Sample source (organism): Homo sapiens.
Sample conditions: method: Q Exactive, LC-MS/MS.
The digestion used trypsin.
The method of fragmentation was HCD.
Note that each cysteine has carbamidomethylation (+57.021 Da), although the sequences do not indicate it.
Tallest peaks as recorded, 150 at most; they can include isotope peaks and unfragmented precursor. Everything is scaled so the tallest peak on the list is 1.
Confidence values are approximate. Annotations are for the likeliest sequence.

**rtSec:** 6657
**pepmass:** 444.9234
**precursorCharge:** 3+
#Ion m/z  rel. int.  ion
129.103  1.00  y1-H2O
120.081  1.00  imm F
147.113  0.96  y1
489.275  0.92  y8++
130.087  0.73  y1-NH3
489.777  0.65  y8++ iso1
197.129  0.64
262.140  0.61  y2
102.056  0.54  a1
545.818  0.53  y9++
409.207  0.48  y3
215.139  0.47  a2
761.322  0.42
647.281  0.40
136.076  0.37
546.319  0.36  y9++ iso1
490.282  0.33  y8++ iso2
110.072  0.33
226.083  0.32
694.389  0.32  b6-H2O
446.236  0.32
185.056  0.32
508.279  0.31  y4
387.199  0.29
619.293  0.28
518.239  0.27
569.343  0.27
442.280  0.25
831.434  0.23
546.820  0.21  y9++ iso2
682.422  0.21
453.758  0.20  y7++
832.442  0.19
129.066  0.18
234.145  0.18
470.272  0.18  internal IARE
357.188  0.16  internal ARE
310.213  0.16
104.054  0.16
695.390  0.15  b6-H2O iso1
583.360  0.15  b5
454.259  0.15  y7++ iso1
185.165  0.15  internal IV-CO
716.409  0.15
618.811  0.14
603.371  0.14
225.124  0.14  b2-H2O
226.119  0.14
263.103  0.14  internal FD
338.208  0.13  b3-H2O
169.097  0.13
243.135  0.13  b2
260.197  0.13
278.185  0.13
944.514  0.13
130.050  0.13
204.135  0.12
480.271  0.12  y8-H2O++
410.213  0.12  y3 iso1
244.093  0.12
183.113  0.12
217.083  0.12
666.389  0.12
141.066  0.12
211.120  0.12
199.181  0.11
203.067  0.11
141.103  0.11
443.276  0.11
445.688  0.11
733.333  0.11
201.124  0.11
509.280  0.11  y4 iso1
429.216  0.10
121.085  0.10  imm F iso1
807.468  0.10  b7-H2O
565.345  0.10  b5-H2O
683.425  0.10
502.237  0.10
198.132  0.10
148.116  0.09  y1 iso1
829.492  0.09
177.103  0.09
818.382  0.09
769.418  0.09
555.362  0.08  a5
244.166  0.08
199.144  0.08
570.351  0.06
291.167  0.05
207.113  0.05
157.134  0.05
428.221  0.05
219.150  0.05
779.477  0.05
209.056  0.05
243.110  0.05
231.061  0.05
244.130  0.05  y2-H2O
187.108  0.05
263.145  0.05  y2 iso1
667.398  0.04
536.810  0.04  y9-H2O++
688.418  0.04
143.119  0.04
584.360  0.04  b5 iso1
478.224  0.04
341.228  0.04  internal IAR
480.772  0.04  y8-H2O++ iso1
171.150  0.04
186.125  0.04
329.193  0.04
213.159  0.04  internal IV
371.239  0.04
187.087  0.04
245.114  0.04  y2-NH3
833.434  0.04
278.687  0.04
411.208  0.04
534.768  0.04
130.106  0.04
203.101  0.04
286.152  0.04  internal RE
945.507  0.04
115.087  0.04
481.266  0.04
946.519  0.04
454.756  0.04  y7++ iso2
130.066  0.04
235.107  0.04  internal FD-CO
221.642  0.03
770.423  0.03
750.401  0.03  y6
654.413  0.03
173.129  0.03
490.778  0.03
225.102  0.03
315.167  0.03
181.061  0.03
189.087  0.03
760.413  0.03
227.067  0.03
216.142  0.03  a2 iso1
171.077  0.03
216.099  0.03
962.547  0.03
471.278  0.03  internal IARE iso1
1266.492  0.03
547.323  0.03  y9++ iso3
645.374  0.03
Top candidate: ELIAREIVFDK (0.99)
PTMs: none | Calculated mass: 1331.7449 Da | Precursor mass error: +2.6 ppm | Intensity explained: 52% | Cleavages seen: 8 of 10 | Protein match: Long-chain specific acyl-CoA dehydrogenase, mitochondrial (ACADL, P28330) | Residues: 420-430